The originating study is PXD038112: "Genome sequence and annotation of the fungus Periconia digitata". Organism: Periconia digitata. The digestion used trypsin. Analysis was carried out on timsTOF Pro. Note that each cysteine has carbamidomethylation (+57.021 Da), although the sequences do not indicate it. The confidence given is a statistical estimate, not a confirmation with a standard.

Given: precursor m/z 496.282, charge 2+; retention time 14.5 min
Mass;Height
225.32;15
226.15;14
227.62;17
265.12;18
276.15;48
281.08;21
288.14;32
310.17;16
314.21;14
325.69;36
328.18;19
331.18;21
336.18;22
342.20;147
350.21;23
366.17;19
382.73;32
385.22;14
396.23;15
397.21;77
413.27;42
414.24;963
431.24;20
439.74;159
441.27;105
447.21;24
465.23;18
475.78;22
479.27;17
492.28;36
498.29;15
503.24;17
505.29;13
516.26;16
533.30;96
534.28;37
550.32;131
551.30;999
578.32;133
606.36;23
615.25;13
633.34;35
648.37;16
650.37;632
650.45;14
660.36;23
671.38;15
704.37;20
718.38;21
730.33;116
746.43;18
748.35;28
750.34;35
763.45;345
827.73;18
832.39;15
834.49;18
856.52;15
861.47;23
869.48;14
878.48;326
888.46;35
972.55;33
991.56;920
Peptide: LDIVHPAAR
ID confidence: 99%
Elemental formula: C44H74N14O12
Explained intensity: 81%
Backbone bonds with an ion: 6 of 8
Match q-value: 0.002
Protein match: T-complex protein 1 subunit eta (PDIGIT_LOCUS12057, A0A9W4UQ31)
Neutral mass: 990.549 Da
Stretches of unproven order: P6-A7, A8-R9
Fragment assignments: 414.24 -> y4+, 551.30 -> y5+ +H, 276.15 -> y5++, 650.37 -> y6+ +V, 325.69 -> y6++, 763.45 -> y7+ +I, 878.48 -> y8+ +D, 439.74 -> y8++, 342.20 -> b3+ +LDI, 441.27 -> b4+ +V, 578.32 -> b5+ +H, 746.43 -> b7+ +PA, 397.21 -> y4-NH3+, 534.28 -> y5-NH3+, 633.34 -> y6-NH3+, 861.47 -> y8-NH3+, 431.24 -> y8-NH3++, 314.21 -> a3+, 991.56 -> precursor+, 328.18 -> internal DIV, 350.21 -> internal IVH